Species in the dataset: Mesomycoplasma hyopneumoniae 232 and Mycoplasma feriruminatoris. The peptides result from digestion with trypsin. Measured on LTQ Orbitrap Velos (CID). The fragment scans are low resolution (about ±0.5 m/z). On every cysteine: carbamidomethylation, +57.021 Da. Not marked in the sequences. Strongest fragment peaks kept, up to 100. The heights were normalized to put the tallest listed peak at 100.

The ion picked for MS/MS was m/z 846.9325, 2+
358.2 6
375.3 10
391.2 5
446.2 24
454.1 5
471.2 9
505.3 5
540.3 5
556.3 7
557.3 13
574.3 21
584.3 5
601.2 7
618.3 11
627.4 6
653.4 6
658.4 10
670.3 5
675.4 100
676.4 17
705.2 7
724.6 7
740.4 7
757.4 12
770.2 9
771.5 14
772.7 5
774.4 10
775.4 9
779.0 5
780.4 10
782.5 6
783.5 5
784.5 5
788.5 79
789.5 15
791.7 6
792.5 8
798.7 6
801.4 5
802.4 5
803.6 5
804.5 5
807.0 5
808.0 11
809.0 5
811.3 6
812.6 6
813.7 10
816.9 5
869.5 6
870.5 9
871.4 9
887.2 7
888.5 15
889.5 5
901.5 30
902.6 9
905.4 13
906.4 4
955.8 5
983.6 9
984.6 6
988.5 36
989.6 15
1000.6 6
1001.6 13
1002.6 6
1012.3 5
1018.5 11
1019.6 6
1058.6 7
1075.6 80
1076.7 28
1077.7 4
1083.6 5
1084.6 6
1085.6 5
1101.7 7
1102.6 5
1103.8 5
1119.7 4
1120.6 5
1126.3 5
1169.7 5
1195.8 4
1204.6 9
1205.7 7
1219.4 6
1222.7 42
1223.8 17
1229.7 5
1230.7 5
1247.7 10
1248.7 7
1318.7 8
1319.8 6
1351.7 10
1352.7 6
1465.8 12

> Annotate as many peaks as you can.
mz,ion
358.2,y3-NH3
375.3,y3
446.2,y4
454.1,b4-NH3
471.2,b4
556.3,y5-H2O
557.3,y5-NH3
574.3,y5
601.2,b5-NH3
618.3,b5
658.4,y6-NH3
675.4,y6
774.4,b7-H2O
788.5,y7
789.5,y7 isotope
888.5,b8-NH3
889.5,b8-NH3 isotope
901.5,y8
902.6,y8 isotope
905.4,b8
906.4,b8 isotope
988.5,y9
989.6,y9 isotope
1018.5,b9
1019.6,b9 isotope
1058.6,y10-NH3
1075.6,y10
1076.7,y10 isotope
1119.7,b10
1204.6,y11-H2O
1222.7,y11
1223.8,y11 isotope
1229.7,b11-H2O
1247.7,b11
1248.7,b11 isotope
1318.7,b12
1319.8,b12 isotope
1351.7,y12
1352.7,y12 isotope
1465.8,y13

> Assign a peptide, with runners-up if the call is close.
1. INNEFSSLLTQANNK	99%

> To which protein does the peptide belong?
DUF1410 domain-containing protein (mhp447, Q600K8, Mesomycoplasma hyopneumoniae), residues 3586 to 3600.